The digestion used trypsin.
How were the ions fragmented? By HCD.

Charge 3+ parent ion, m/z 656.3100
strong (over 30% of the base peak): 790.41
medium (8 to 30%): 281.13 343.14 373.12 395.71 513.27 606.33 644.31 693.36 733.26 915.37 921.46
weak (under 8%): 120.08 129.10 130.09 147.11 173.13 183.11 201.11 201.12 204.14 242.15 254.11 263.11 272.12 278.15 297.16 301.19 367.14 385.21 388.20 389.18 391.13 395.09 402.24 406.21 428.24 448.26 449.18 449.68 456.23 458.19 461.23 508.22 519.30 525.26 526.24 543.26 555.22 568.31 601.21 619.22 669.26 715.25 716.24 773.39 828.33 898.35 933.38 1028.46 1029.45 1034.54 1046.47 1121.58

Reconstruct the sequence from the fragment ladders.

Precursor record: m/z 656.3100 | charge 3+ | neutral mass 1965.908 Da.

The y ions, taken from the C-terminus, build up from water plus a proton (19.018):
y1 147.11: +128.09 = K
y2 278.15: +131.04 = M
y3 406.21: +128.06 = Q
y4 519.30: +113.09 = L/I
y5 606.33: +87.03 = S
y6 693.36: +87.03 = S
y7 790.41: +97.05 = P
y8 921.46: +131.05 = M
y9 1034.54: +113.08 = L/I
y10 1121.58: +87.04 = S
Going from the last y ion to the whole peptide (MH+): 845.34 = a stretch of undetermined residues

From a start of one proton (1.007), the b ions read from the N-terminal end:
b? 391.13: +390.12 = a stretch of undetermined residues
b? 619.22: +228.09 = a gap (could be M + P, or N + N, in either order)
b? 733.26: +114.04 = N
b? 933.38: +200.12 = a gap (could be L/I + S, or T + V, in either order)
b? 1046.47: +113.09 = L/I

b 733.26 plus y 1121.58 differs from the neutral mass plus two protons by 113.08 = L/I

Together the steps give [390.12][228.09]NLSLMPSSLQMK, with each open stretch written as its mass. Any L could be I.

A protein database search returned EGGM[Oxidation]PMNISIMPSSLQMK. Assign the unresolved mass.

EGGM[Oxidation] weighs 390.121, for the gap of 390.12.
PM weighs 228.093, for the gap of 228.09.
Calculated mass 1965.903 Da; observed 1965.908 Da.

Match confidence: high
Fragment annotation: 790.41 (y7); 373.12 (b4-H2O); 915.37 (b9-H2O); 395.71 (y7^2+); 921.46 (y8); 343.14 (int PMN); 693.36 (y6); 733.26 (b7); 513.27 (int PSSLQ); 606.33 (y5); 644.31 (int PSSLQM); 933.38 (b9); 456.23 (int PMNI); 391.13 (b4); 389.18 (y3-NH3); 828.33 (b8-H2O); 1034.54 (y9); 1121.58 (y10); 619.22 (b6); 716.24 (b7-NH3); 406.21 (y3); 278.15 (y2); 543.26 (int PMNIS); 388.20 (y3-H2O); 1028.46 (b10-H2O); 1046.47 (b10); 129.10 (y1-H2O); 1029.45 (b10-NH3); 173.13 (int IS-CO); 147.11 (y1); 183.11 (int IS-H2O); 519.30 (y4); 715.25 (b7-H2O); 601.21 (b6-H2O); 773.39 (y7-NH3); 201.12 (int IS); 461.23 (y8^2+); 130.09 (y1-NH3); 669.26 (b7-CH4SO); 242.15 (int LQ); 555.22 (b6-CH4SO); 385.21 (int PSSL)